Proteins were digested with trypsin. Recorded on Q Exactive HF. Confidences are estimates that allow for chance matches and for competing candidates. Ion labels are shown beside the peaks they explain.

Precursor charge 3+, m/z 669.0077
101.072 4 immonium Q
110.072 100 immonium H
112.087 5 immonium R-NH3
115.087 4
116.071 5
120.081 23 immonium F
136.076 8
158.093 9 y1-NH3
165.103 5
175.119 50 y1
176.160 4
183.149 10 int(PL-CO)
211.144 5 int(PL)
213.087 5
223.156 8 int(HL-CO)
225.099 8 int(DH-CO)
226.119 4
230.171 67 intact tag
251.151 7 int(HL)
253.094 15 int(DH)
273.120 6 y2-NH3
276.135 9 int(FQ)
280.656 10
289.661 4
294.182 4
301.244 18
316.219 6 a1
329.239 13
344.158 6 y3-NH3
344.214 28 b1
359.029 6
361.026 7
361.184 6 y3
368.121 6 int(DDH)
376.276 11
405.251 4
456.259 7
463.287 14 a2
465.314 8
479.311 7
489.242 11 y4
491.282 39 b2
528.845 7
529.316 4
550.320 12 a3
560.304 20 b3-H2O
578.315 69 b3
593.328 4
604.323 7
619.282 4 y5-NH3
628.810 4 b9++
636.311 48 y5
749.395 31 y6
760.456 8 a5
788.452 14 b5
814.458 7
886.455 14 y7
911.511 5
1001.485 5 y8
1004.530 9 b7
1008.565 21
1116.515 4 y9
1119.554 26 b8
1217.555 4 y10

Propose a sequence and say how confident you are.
{"[TMT6plex]-NFSPLTDDHLFQADR": "high"}
Probable second peptide in the scan: [TMT6plex]-VPPPLPQFGR [z=2] - 604.323 -> y5, 814.458 -> y7, 911.511 -> y8, 1008.565 -> y9